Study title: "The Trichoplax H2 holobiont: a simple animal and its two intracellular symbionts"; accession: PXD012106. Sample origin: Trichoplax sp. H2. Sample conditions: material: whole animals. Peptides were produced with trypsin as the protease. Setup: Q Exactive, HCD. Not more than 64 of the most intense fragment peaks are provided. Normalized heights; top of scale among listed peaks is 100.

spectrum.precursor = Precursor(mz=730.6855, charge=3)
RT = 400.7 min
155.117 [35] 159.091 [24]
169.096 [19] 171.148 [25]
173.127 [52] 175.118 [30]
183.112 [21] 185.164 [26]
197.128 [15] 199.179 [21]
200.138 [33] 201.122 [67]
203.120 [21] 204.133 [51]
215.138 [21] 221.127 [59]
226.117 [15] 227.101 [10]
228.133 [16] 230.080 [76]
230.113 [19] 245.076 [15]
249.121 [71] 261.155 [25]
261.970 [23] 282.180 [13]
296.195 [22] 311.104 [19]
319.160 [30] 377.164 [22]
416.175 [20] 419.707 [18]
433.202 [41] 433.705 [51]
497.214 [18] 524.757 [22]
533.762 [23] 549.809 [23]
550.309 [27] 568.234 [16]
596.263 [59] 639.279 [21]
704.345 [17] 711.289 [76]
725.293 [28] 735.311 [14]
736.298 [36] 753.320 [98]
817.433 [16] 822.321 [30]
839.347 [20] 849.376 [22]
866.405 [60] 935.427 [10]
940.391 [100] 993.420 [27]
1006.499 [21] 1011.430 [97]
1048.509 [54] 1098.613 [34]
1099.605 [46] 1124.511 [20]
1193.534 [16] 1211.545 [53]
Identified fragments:
internal SL-28	173.127
internal SL-18	183.112
internal NI-28	200.138
internal SL	201.122
y2	204.133
internal NI	228.133
internal TQ	230.113
b2	311.104
y3	319.160
y4-17	416.175
y4	433.202
y9-18(2+)	497.214
b5	568.234
y5	596.263
b6	639.279
y6	711.289
b7-18	735.311
b7-17	736.298
b7	753.320
y7-17	822.321
y7	839.347
b8-17	849.376
b8	866.405
y8	940.391
y9-18	993.420
y9	1011.430
b10-18	1048.509
y10	1124.511
y11-18	1193.534
y11	1211.545
Peptide: YM[+15.9949]GSLANILSIATQDYNDGK (0.99)
Modified residues: oxidation on M2
Monoisotopic mass: 2189.0310 Da
Explained intensity: 57%
Bond coverage: 15 of 19
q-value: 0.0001
Protein: Metallo-beta-lactamase domain-containing protein (TRIADDRAFT_37642, B3RTI2)
Order not fixed by the main ion series: Y1-M2, G3-L5, G19-K20